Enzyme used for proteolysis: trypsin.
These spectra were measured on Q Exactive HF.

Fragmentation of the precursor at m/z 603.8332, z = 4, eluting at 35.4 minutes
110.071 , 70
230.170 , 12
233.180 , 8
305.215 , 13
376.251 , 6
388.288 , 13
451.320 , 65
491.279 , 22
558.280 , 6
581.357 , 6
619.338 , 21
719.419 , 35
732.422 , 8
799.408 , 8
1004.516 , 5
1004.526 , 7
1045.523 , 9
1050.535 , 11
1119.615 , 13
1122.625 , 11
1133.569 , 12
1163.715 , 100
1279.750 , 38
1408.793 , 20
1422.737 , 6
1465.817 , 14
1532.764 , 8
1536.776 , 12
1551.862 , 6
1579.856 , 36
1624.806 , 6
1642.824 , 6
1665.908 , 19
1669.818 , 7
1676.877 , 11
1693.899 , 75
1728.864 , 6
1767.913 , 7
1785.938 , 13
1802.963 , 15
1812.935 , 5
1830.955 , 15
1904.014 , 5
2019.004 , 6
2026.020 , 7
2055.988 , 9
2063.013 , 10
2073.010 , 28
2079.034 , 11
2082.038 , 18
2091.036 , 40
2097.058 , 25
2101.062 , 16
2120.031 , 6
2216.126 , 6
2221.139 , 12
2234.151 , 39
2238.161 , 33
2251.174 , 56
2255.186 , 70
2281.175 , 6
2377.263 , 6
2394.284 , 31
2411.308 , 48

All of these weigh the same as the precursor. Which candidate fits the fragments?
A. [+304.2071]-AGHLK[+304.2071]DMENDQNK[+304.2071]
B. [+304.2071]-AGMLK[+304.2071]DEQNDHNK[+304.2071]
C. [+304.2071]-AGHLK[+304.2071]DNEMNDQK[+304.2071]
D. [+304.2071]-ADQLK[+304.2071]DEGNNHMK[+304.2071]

Pick D, [+304.2071]-ADQLK[+304.2071]DEGNNHMK[+304.2071]. Looking at matched b and y ions, we get 2 for A, 2 for B, 2 for C and 14 for D.

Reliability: 0.99
Identified fragments:
451.320: y1
719.419: y3
1004.526: y6
1133.569: y7
376.251: b1
491.279: b2
619.338: b3
732.422: b4
1279.750: b6
1408.793: b7
1465.817: b8
1579.856: b9
1693.899: b10
1830.955: b11
558.280: y7-18^2
1904.014: y11-18
1676.877: b10-17
1812.935: b11-18
1551.862: a9
1665.908: a10
1802.963: a11
110.071: Imm-H
305.215: intact tag